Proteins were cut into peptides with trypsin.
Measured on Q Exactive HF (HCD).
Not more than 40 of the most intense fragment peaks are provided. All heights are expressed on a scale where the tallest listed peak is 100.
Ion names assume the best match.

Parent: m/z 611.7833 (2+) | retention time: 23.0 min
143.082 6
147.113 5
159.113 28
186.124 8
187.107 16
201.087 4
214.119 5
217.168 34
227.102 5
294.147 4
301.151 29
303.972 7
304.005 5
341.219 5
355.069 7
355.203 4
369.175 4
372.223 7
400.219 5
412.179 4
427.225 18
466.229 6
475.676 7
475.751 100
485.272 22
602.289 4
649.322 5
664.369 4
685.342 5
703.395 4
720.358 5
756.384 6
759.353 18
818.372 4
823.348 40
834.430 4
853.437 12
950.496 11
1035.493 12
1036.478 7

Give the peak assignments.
{"y1 +K": 147.113, "y2 +M(+15.99)": 294.147, "y7": 823.348, "y7^2+": 412.179, "b2 +SV": 187.107, "b3 +N": 301.151, "b4 +V": 400.219, "y7-CH4SO": 759.353, "a2": 159.113, "a4": 372.223}

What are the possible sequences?
- SVNVPESSEM(+15.99)K (prob. 99%)

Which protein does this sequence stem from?
Zinc finger protein 638 (ZNF638, A0AAA9TB71), residues 995 to 1005.

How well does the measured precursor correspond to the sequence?
The calculated m/z equals 611.7846; accordingly, the error equals -2.2 ppm.

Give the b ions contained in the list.
b2, b3 and b4.